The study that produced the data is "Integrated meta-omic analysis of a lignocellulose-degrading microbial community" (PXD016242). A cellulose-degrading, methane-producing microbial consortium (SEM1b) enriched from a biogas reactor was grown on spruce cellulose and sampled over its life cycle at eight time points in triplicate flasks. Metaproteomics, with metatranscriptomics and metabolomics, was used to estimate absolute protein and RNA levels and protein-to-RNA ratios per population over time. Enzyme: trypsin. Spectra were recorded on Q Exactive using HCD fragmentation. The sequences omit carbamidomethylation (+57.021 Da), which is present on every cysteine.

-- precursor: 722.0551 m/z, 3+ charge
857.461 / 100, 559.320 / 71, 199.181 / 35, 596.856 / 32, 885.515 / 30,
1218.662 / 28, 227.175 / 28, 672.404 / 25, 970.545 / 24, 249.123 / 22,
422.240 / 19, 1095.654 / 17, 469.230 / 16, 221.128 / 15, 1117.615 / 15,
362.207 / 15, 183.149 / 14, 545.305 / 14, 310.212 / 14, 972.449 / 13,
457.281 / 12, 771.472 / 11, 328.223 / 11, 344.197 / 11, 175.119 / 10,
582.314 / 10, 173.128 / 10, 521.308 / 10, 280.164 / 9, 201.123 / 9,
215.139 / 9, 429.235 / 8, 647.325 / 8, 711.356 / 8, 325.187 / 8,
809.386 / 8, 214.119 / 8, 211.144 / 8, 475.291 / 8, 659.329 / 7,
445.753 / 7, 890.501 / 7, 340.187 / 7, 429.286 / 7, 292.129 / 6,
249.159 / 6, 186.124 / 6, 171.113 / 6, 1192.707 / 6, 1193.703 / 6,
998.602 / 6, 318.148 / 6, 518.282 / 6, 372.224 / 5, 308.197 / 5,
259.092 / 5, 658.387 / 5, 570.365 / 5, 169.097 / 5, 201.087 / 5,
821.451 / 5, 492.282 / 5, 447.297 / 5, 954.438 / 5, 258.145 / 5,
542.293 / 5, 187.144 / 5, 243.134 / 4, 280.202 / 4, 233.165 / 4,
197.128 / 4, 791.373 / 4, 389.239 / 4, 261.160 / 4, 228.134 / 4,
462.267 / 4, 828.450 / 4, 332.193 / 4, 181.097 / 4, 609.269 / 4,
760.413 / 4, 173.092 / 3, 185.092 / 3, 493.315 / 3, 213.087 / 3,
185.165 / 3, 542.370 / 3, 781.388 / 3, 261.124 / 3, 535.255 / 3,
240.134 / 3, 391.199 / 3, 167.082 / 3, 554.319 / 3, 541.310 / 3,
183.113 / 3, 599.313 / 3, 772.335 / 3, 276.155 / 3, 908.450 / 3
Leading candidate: SLYQM[Oxidation]GIYPPINVLPSLSR
Confidence in the match: secure, 99%
Modifications: oxidation on M5 | Formula: C99H158N24O28S | Precursor mass error: +1.7 ppm | Intensity explained: 36% | Bonds covered: 11 of 18 | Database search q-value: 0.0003 | Source protein: V-type ATP synthase beta chain (atpB, F4LVD6) | Location: 333-351 | Species: Tepidanaerobacter acetatoxydans | Observed mass: 2163.143 Da
Fragment annotation:
175.119 y1
462.267 y4
559.320 y5
280.164 y5++
672.404 y6
771.472 y7
885.515 y8
998.602 y9
1095.654 y10
1192.707 y11
596.856 y11++
201.123 b2
809.386 b7
972.449 b8
541.310 y5-H2O
542.293 y5-NH3
828.450 y15-NH3++
183.113 b2-H2O
791.373 b7-H2O
908.450 b8-CH4SO
954.438 b8-H2O
173.128 a2
781.388 a7
308.197 internal PPI
310.212 internal VLP
318.148 internal M[Oxidation]GI
325.187 internal PIN
422.240 internal PPIN
521.308 internal PPINV
1193.703 y11 iso1